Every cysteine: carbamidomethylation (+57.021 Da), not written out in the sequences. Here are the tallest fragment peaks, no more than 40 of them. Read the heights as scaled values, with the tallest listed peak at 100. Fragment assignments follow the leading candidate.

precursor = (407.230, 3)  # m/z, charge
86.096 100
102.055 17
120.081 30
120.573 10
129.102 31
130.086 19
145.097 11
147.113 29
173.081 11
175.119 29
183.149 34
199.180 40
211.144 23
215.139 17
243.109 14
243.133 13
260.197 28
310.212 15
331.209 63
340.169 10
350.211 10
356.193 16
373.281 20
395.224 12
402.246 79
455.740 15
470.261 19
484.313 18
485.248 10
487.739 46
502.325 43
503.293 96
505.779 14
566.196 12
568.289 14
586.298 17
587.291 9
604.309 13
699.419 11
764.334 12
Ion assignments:
ion	m/z
immonium L/I	86.096
immonium F	120.081
y1	175.119
int. TL	215.139
b2	243.109
y3	331.209
y7-H2O^2	350.211
b3	356.193
y4	402.246
b4-H2O	485.248
y5	503.293
b5-H2O	586.298
b5	604.309
y7-H2O	699.419
Possible sequences: {"QNLFTLTAGVR": 0.99}
PTMs: none | Calculated mass: 1218.6721 Da | Intensity explained: 49% | Bonds covered: 7 of 10 | Protein match: Condensin complex subunit 1 (dpy-28, Q9U2M1) | Position in protein: 542-552 | Species: Caenorhabditis elegans | Neutral mass: 1218.668 Da

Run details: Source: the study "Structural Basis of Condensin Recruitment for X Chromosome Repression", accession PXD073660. Taxonomy: Caenorhabditis elegans. The sample: treatment: BS3 cross-linking; dose: 0.5 mM BS3; extract: in-gel trypsin digest of cross-linked bands. The proteins underwent trypsin digestion. The experiment used Orbitrap Ascend as its mass spectrometer.